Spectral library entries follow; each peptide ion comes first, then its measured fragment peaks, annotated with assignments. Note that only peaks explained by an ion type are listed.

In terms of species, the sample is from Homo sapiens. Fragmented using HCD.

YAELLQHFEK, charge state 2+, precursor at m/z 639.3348
* 136.077/1000 = imm(Y)
* 207.115/956 = a2
* 235.110/837 = b2
* 801.431/586 = y6
* 364.153/576 = b3
* 1043.561/544 = y8
* 560.288/399 = y4
* 914.517/387 = y7
* 129.103/256 = y1-H2O
* 688.347/252 = y5
* 1114.603/232 = y9
* 423.227/224 = y3
* 671.324/223 = y5-NH3
* 147.114/204 = y1
* 557.804/186 = y9++
* 522.286/171 = y8++
* 513.280/159 = y8-H2O++
* 477.237/156 = b4
* 120.082/150 = imm(F)
* 314.173/131 = int AEL
* 130.088/122 = y1-NH3
* 1025.544/122 = y8-H2O
* 201.089/118 = int AE
* 258.147/105 = y2-H2O
* 670.334/97 = y5-H2O
* 110.073/95 = imm(H)
* 449.243/83 = a4
* 276.157/77 = y2
* 1131.559/77 = b9
* 457.764/64 = y7++
* 379.212/59 = int LQH
* 1002.506/59 = b8
* 630.336/47 = prec-H2O++
* 414.181/45 = int HFE
* 336.160/44 = a3
* 590.319/44 = b5
* 542.283/39 = y4-H2O
* 242.152/38 = int LQ
* 173.094/37 = int AE-CO
* 401.220/37 = y6++
* 783.421/23 = y6-H2O
Chance of being right: 0.99

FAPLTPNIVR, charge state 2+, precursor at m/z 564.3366
* 598.372/1000 = y5
* 699.420/922 = y6
* 455.283/573 = y8++
* 183.151/504 = int PL-CO
* 909.558/432 = y8
* 211.146/425 = int PL
* 446.278/383 = y8-H2O++
* 312.194/332 = int PLT
* 812.504/269 = y7
* 120.082/233 = imm(F)
* 191.119/223 = a2
* 185.166/169 = int IV-CO
* 341.208/140 = y6-H2O++
* 213.161/130 = int IV
* 219.115/122 = b2
* 175.120/99 = y1
* 350.214/88 = y6++
* 299.690/62 = y5++
* 294.183/47 = int PLT-H2O
* 215.141/41 = int LT
* 501.316/38 = y4
* 397.750/36 = y7-H2O++
* 199.109/34 = int TP
* 316.169/31 = b3
* 274.190/28 = y2
* 387.273/26 = y3
* 212.106/26 = int PN
* 581.347/24 = y5-NH3
* 794.492/23 = y7-H2O
* 490.804/22 = y9++
* 325.191/20 = int PNI
* 169.099/17 = int AP
* 481.795/16 = y9-H2O++
* 892.540/14 = y8-NH3
Chance of being right: 0.99

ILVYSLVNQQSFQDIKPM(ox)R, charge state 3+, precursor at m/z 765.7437
* 227.175/1000 = b2
* 199.181/780 = a2
* 419.207/485 = y3
* 355.209/328 = y3-CH4SO
* 136.076/266 = imm(Y)
* 547.302/192 = y4
* 1073.574/192 = y9-CH4SO
* 346.176/176 = int YSL-H2O
* 660.385/167 = y5
* 1137.573/158 = y9
* 904.465/143 = y15++ isotope
* 1444.735/142 = y12-CH4SO isotope
* 326.244/138 = b3
* 235.144/134 = int VY-CO
* 1201.632/132 = y10-CH4SO
* 754.369/125 = y12++
* 213.160/125 = int LV
* 350.170/123 = int VYS
* 175.119/122 = y1
* 483.304/117 = y4-CH4SO
* 201.124/109 = int SL
* 1050.542/104 = y8
* 1443.738/98 = y12-CH4SO
* 332.160/97 = int VYS-H2O
* 1508.731/96 = y12 isotope
* 185.165/96 = int LV-CO
* 243.109/95 = int NQ
* 263.139/95 = int VY
* 711.411/94 = y6-CH4SO
* 251.103/93 = int YS
* 985.995/91 = y16++ isotope
* 463.256/91 = int LVYS
* 1265.635/80 = y10
* 120.081/80 = imm(F)
* 903.963/78 = y15++
* 596.387/75 = y5-CH4SO
* 839.476/73 = y7-CH4SO
* 722.370/72 = y12-CH4SO++
* 986.545/72 = y8-CH4SO
* 173.128/71 = int SL-CO
* 1507.731/70 = y12
* 1035.035/65 = y17++
* 688.839/64 = y11-NH3++
* 364.187/62 = int YSL
* 903.480/61 = y7
* 871.965/59 = y15-CH4SO++
* 953.496/57 = y16-CH4SO++
* 803.910/56 = y13++
* 300.193/54 = int SLV
* 1394.693/53 = y11 isotope
* 478.194/52 = int SFQD
* 775.416/50 = y6
* 1393.697/49 = y11
* 214.119/49 = int VN
* 342.178/48 = int VNQ
* 371.168/47 = int NQQ
* 772.409/46 = y13-CH4SO++ isotope
* 985.498/43 = y16++
* 771.906/41 = y13-CH4SO++
* 697.349/39 = y11++
* 576.341/38 = b5
* 244.093/37 = int QD
* 183.113/36 = int SL-H2O
Chance of being right: 0.99

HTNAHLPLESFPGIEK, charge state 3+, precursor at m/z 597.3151
* 543.316/1000 = y5
* 281.131/941 = b5++
* 561.255/908 = b5
* 906.460/779 = y8
* 1116.597/756 = y10
* 558.802/707 = y10++
* 674.338/699 = b6
* 183.150/564 = int LP-CO
* 110.072/561 = imm(H)
* 424.195/465 = b4
* 777.417/416 = y7
* 646.343/364 = a6
* 211.145/335 = int LP
* 337.673/326 = b6++
* 533.261/311 = a5
* 656.329/297 = b6-H2O
* 1019.542/289 = y9
* 340.188/226 = int PLE
* 690.380/188 = y6
* 397.210/175 = int PGIE
* 543.243/161 = b5-H2O
* 258.147/159 = y2-H2O
* 147.113/140 = y1
* 276.157/135 = y2
* 386.201/130 = b7++
* 129.103/126 = y1-H2O
* 888.448/122 = y8-H2O
* 442.743/105 = b8++
* 541.775/93 = b10-H2O++
* 120.082/92 = imm(F)
* 155.082/88 = int PG
* 406.184/87 = b4-H2O
* 239.114/85 = b2
* 507.261/80 = b9++
* 130.087/80 = y1-NH3
* 272.126/80 = b5-H2O++
* 549.796/79 = y10-H2O++
* 268.166/76 = int PGI
* 396.199/75 = a4
* 525.304/64 = y5-H2O
* 436.234/63 = int NAHL
* 446.263/62 = y4
* 591.312/61 = prec-H2O+++
* 243.135/58 = int LE
* 574.289/57 = int PLESF
* 251.151/55 = int HL
* 328.667/54 = b6-H2O++
* 826.939/53 = y15++
* 377.194/52 = b7-H2O++
* 323.148/47 = int NAH
* 353.158/27 = b3
* 701.352/25 = b13++
* 433.737/25 = b8-H2O++
* 215.139/24 = int LE-CO
* 389.242/22 = y3
* 498.264/21 = b9-H2O++
* 453.269/19 = int LPLE
Chance of being right: 0.99